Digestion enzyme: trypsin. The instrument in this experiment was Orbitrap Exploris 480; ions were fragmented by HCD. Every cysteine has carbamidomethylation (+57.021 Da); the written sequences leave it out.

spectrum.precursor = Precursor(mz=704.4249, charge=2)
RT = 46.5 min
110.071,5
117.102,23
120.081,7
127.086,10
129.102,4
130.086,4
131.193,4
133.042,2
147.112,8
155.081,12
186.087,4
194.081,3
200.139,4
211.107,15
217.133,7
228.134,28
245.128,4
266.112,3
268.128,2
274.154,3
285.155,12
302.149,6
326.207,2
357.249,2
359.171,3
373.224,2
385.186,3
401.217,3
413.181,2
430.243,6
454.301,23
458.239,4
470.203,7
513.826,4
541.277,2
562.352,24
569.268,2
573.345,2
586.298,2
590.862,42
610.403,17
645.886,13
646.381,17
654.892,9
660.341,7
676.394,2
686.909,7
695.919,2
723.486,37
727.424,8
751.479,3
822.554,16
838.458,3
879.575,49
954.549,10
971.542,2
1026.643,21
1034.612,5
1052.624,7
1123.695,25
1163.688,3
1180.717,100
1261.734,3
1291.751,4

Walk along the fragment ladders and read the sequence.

Precursor (2+) at m/z 704.4249: neutral mass 1406.835 Da.

Reading the y ions from the C-terminus, with water plus a proton (19.018) as the start:
y1 147.112: +128.094 = K
y3 357.249: +210.137 = possibly L/I + P (order not shown)
y4 454.301: +97.052 = P
y5 610.403: +156.102 = R
y6 723.486: +113.083 = L/I
y7 822.554: +99.068 = V
y8 879.575: +57.021 = G
y9 1026.643: +147.068 = F
y10 1123.695: +97.052 = P
y11 1180.717: +57.022 = G
MH+ - last y ion: 227.13 = possibly A + R, or L/I + N, or Q + V (order not shown)

Stepping through the b ions from the N-terminus, beginning from a proton (1.007):
b2 228.134: +227.127 = possibly A + R, or L/I + N, or Q + V (order not shown)
b3 285.155: +57.021 = G
b 586.298: +301.143 = unidentified residues
b 954.549: +368.251 = unidentified residues
b 1261.734: +307.185 = unidentified residues
Whole peptide (MH+, less water) minus the last b ion: 128.10 = K

That gives <gap 227.127>GPFGVLRP<gap 210.137>K; these steps do not settle the rest. L stands for leucine or isoleucine, which have the same mass.

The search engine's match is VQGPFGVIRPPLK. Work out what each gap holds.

- VQ: calculated 227.127, observed 227.127
- PL: calculated 210.137, observed 210.137
Total: 1406.840 Da calculated, 1406.835 Da from the precursor.

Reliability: near certain, 99%
Fragment matches: immonium F at 120.08, int GP-CO at 127.09, y1-H2O at 129.10, y1-NH3 at 130.09, y1 at 147.11, int GP at 155.08, int QG at 186.09, a2 at 200.14, b2-NH3 at 211.11, int PF-CO at 217.13, b2 at 228.13, int PF at 245.13, b3-NH3 at 268.13, b3 at 285.16, int GPF at 302.15, y3 at 357.25, int GPFG at 359.17, int PFGV at 401.22, y4 at 454.30, y9++ at 513.83, y10++ at 562.35, b6-NH3 at 569.27, b6 at 586.30, y11++ at 590.86, y5 at 610.40, y12-NH3++ at 646.38, y12++ at 654.89, prec-NH3++ at 695.92, y6 at 723.49, y7 at 822.55, y8 at 879.58, b9 at 954.55, y9 at 1026.64, y10 at 1123.70, y11-NH3 at 1163.69, y11 at 1180.72, b12 at 1261.73, y12-NH3 at 1291.75